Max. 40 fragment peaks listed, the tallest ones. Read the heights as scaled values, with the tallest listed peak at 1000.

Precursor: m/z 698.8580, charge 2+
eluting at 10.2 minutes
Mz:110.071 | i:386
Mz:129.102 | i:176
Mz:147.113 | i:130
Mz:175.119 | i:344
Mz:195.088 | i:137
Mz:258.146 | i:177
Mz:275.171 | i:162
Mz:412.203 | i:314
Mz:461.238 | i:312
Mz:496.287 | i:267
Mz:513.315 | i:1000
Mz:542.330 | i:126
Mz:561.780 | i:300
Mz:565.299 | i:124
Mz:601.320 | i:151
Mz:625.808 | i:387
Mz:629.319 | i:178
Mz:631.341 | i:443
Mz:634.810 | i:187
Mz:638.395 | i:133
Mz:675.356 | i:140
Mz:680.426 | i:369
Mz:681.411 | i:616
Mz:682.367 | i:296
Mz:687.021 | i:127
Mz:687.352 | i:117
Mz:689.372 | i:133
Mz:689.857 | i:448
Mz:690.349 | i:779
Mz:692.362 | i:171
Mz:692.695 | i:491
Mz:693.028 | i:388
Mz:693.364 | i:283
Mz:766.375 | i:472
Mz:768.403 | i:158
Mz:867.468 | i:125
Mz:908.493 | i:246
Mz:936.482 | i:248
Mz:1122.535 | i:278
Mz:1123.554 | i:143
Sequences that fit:
1. RGAMNVHGIGEQK 99%
Calculated monoisotopic mass: 1395.7041 Da | Error: -1.9 ppm | Explained intensity: 50% | Bond coverage: 7 of 12 | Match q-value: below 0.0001 | Protein: ATP-dependent DNA helicase RecQ (Amuc_1710, B2UMH2) | Location: 686-698 | Residues the ladder does not order: R1-N5, G10-E11
Peaks accounted for: 147.113: y1+, 275.171: y2+, 461.238: y4+, 631.341: y6+, 768.403: y7+, 867.468: y8+, 629.319: b6+, 766.375: b7+, 412.203: b8++, 936.482: b9+, 561.780: b11++, 625.808: b12++, 129.102: y1-H2O+, 258.146: y2-NH3+, 601.320: a6+, 908.493: a9+, 689.857: precursor-H2O++, 690.349: precursor-NH3++, 195.088: int. HG, 110.071: imm(H)

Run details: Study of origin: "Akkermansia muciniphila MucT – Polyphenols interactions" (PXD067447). Sample: Akkermansia muciniphila ATCC BAA-835. Conditions of this sample: strain: MucT (ATCC BAA-835); material: cells; medium: basal medium; treatment: vehicle control; time: 12 h. Protease: trypsin. Spectra from Orbitrap Exploris 480, fragmentation method HCD.